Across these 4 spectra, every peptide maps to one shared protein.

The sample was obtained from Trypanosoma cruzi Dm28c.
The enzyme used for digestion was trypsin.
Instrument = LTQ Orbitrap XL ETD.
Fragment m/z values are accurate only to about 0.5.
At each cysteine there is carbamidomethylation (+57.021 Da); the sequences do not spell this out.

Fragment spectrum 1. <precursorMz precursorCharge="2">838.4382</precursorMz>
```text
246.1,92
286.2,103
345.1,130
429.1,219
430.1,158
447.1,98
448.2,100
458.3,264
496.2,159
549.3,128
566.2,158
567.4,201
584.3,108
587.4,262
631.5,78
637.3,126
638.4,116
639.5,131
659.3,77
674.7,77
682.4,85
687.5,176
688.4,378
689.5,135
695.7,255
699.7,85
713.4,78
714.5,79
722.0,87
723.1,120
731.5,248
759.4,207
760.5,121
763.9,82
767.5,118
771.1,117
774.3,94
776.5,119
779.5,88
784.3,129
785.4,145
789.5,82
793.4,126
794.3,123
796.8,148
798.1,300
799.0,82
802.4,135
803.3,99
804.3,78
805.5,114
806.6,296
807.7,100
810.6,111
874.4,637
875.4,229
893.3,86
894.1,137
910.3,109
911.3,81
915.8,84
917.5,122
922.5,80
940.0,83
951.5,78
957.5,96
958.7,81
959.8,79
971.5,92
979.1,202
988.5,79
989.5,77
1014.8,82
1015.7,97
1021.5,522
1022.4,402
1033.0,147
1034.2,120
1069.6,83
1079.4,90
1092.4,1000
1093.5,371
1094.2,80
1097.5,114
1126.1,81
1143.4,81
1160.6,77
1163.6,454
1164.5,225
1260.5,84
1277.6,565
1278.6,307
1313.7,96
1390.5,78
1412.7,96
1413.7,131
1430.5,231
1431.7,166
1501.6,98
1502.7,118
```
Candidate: TLALNAAM(ox)DATELVAR
Confidence: 99%
Alternatives: none close
Identified fragments: {"y2": 246.1, "b3": 286.2, "y3": 345.1, "y4": 458.3, "b5-NH3": 496.2, "b6-H2O": 566.2, "b6": 584.3, "y5": 587.4, "b7-H2O": 637.3, "y12++": 639.5, "y6": 688.4, "y6 iso1": 689.5, "y14++": 731.5, "y7": 759.4, "y7 iso1": 760.5, "b8-H2O": 784.3, "b8-NH3": 785.4, "b8": 802.4, "y8": 874.4, "y8 iso1": 875.4, "b9": 917.5, "b10": 988.5, "y9": 1021.5, "y9 iso1": 1022.4, "y10": 1092.4, "y10 iso1": 1093.5, "y11": 1163.6, "y11 iso1": 1164.5, "y12": 1277.6, "y12 iso1": 1278.6, "b13-H2O": 1313.7, "y13": 1390.5, "b14-H2O": 1412.7, "b14-NH3": 1413.7, "b15": 1501.6}

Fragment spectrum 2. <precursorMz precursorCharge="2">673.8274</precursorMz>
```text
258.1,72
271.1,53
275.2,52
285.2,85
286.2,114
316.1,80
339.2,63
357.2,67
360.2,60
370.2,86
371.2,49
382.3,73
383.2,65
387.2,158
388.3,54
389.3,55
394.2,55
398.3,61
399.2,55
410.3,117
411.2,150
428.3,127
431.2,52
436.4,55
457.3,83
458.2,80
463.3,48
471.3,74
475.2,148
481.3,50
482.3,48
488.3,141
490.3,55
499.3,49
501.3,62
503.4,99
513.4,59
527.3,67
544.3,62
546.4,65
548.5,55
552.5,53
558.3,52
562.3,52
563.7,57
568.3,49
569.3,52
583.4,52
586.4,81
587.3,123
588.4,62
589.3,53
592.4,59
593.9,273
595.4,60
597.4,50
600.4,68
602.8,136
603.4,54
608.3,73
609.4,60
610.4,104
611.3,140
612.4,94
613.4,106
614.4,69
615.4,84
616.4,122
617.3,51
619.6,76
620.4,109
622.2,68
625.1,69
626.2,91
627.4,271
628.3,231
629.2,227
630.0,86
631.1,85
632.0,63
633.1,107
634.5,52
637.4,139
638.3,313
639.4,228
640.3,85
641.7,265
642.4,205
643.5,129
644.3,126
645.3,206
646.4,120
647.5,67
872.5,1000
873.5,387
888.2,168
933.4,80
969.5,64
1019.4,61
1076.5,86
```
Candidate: AAQGM(ox)PTSVQNAR
Confidence: 99%
Alternatives: none close
Identified fragments: {"b3": 271.1, "y3": 360.2, "b5-H2O": 457.3, "y4-NH3": 471.3, "b5": 475.2, "y4": 488.3, "y5-H2O": 569.3, "y5": 587.3, "y5 iso1": 588.4, "y11++": 602.8, "y12++": 638.3, "y8": 872.5, "y8 iso1": 873.5, "b10-H2O": 969.5, "y9": 1019.4, "y10": 1076.5}

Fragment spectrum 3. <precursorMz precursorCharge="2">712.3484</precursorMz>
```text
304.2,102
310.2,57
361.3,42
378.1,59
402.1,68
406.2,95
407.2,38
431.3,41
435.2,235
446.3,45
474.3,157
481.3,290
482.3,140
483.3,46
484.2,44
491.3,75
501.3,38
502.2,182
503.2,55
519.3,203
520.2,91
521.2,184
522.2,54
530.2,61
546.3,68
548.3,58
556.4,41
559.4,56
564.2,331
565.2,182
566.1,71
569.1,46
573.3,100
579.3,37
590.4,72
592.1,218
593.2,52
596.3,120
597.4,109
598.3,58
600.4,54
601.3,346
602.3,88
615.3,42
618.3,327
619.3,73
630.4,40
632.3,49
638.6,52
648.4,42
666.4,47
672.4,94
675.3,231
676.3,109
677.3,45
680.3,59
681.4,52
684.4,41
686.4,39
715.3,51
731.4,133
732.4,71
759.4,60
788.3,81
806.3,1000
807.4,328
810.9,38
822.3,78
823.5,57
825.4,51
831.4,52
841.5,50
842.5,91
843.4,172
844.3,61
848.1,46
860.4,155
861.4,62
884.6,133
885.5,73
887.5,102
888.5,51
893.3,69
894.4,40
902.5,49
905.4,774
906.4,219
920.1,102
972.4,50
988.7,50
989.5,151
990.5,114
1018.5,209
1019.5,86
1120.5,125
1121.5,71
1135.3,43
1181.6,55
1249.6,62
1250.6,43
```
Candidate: GANYLVLEEMER
Confidence: 99%
Alternatives: none close
Identified fragments: {"y2": 304.2, "a4": 378.1, "b4": 406.2, "y3": 435.2, "a5": 491.3, "b5-NH3": 502.2, "b5-NH3 iso1": 503.2, "b5": 519.3, "b5 iso1": 520.2, "y4-H2O": 546.3, "y4": 564.2, "a6": 590.4, "b6-H2O": 600.4, "b6-NH3": 601.3, "b6-NH3 iso1": 602.3, "b6": 618.3, "b6 iso1": 619.3, "b7": 731.4, "b7 iso1": 732.4, "y6": 806.3, "y6 iso1": 807.4, "b8-H2O": 842.5, "b8-NH3": 843.4, "b8-NH3 iso1": 844.3, "b8": 860.4, "b8 iso1": 861.4, "y7-H2O": 887.5, "y7": 905.4, "y7 iso1": 906.4, "b9-NH3": 972.4, "b9": 989.5, "b9 iso1": 990.5, "y8": 1018.5, "y8 iso1": 1019.5, "b10": 1120.5, "b10 iso1": 1121.5, "y9": 1181.6, "b11": 1249.6, "b11 iso1": 1250.6}

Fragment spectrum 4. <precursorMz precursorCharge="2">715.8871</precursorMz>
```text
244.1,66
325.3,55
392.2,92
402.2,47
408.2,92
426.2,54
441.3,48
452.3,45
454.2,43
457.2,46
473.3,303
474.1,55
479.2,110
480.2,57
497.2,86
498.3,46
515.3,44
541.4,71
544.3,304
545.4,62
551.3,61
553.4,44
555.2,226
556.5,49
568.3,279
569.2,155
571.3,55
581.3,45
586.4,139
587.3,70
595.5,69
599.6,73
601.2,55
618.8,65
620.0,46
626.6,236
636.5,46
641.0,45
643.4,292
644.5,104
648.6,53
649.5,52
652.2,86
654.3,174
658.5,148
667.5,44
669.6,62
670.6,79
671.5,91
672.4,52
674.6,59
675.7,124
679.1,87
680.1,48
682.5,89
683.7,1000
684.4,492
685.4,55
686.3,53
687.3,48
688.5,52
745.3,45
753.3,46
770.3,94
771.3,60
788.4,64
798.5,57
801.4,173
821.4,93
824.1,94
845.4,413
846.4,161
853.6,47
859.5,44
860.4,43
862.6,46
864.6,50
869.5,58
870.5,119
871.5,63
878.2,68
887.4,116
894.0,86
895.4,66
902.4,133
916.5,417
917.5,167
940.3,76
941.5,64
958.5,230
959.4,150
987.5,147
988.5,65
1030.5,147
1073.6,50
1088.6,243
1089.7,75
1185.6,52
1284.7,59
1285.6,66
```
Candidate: ENVTAAMAVANIVK
Confidence: 99%
Alternatives: none close
Identified fragments: {"b2": 244.1, "b4-H2O": 426.2, "y4": 473.3, "y4 iso1": 474.1, "b5-H2O": 497.2, "b5": 515.3, "y5": 544.3, "y5 iso1": 545.4, "b6-H2O": 568.3, "y6": 643.4, "y6 iso1": 644.5, "b8-H2O": 770.3, "b8": 788.4, "y8": 845.4, "y8 iso1": 846.4, "a9": 859.5, "b9-H2O": 869.5, "b9-NH3": 870.5, "b9-NH3 iso1": 871.5, "b9": 887.4, "y9": 916.5, "y9 iso1": 917.5, "b10": 958.5, "b10 iso1": 959.4, "y10": 987.5, "y10 iso1": 988.5, "y11": 1088.6, "y11 iso1": 1089.7, "b12": 1185.6}

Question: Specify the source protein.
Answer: T-complex protein 1 subunit alpha (TCDM_02683, V5B5Q0).

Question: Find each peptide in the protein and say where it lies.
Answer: ENVTAAMAVANIVK (24-37), AAQGMPTSVQNAR (225-237), GANYLVLEEMER (383-394), TLALNAAMDATELVAR (455-470).

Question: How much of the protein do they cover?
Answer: 55 of the 547 residues, or 10%.